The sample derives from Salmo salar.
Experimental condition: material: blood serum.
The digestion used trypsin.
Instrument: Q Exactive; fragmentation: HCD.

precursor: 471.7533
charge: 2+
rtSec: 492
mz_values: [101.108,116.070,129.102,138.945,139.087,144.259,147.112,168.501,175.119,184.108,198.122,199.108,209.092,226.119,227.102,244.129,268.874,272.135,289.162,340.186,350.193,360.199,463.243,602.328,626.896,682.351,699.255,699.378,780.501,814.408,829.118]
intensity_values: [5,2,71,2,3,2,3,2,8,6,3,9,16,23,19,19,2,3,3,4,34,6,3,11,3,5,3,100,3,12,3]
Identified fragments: [(175.119, "y1"), (289.162, "y2"), (360.199, "y3"), (602.328, "y5"), (699.378, "y6"), (350.193, "y6++"), (814.408, "y7"), (244.129, "b2"), (272.135, "y2-NH3"), (682.351, "y6-NH3"), (226.119, "b2-H2O"), (227.102, "b2-NH3"), (101.108, "a1"), (463.243, "prec-NH3++"), (340.186, "internal PEL")]
Assignment: KDPELANR (confidence 99%)
Modifications: none | Calculated mass: 941.4930 Da | Error: -1.1 ppm | Matched intensity: 66% | Bond coverage: 6 of 7 | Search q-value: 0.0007 | Neutral mass: 941.492 Da | Order not fixed by the main ion series: E4-L5